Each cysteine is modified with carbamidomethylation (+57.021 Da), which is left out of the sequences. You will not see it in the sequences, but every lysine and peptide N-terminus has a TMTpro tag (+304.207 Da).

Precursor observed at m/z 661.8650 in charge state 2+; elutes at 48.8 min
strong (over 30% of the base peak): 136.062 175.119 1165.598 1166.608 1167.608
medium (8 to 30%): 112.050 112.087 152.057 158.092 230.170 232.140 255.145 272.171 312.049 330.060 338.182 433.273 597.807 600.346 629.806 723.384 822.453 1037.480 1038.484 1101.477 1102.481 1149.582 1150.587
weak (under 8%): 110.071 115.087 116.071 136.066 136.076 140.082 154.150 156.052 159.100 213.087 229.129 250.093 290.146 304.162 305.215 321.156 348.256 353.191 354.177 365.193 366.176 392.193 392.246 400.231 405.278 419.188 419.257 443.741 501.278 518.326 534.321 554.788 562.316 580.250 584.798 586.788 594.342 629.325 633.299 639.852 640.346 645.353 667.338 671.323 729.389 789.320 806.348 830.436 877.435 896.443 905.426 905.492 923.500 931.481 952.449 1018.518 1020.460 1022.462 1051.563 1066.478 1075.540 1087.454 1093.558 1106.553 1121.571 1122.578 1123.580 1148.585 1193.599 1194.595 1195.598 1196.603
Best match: STTEVTQPR (confidence 0.99)
Formula: C49[13C]7H96N14[15N]2O20; Theoretical neutral mass: 1321.7162 Da; Share of listed intensity explained: 20%; Bond coverage: 8 of 8; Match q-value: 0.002; Species: Homo sapiens; Termini: one end was not made by the enzyme
What each peak is:
112.087 imm R-NH3
158.092 y1-NH3
175.119 y1
255.145 y2-NH3
272.171 y2
305.215 whole tag
392.246 b1
400.231 y3
501.278 y4
594.342 b3
600.346 y5
723.384 b4
729.389 y6
822.453 b5
830.436 y7
905.492 b6-H2O
923.500 b6
931.481 y8
1051.563 b7

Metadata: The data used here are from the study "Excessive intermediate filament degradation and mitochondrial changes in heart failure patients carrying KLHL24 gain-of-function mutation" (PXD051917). Sample organism: Homo sapiens. The peptides come from proteins digested with trypsin. Acquisition details: instrument Orbitrap Exploris 480, fragmentation HCD.